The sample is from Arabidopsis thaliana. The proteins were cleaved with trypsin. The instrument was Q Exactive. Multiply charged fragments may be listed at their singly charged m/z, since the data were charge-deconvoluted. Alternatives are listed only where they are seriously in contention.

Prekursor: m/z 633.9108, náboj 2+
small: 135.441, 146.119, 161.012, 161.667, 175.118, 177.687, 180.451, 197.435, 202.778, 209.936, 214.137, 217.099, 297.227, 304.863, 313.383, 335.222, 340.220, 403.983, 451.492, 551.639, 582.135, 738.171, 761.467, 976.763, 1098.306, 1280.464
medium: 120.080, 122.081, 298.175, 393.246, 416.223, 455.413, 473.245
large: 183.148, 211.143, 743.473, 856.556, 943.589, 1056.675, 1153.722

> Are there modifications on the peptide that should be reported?
Nope.

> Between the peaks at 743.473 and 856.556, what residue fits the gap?
A gap of 113.083 fits leucine or isoleucine (L/I), residue mass 113.084.

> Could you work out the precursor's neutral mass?
Neutral mass = 2 × (m/z − 1.00728) = 1265.807 Da.

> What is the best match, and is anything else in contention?
LPLSITQLLLR
Probability: 99%
Alternative assignments: none close

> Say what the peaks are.
175.118 [y1] | 183.148 [a2] | 211.143 [b2] | 298.175 [int PLS] | 393.246 [b4-H2O] | 743.473 [y6] | 856.556 [y7] | 943.589 [y8] | 1056.675 [y9] | 1153.722 [y10]

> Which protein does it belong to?
Probable phospholipid-transporting ATPase 11 (ALA11, Q9SAF5), residues 249 to 259 (other genes whose proteins hold it: 2).

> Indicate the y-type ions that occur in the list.
y1, y6, y7, y8, y9 and y10.

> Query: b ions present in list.
b2.

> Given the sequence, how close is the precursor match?
We calculate m/z 633.9108, so the error is 0.0 ppm.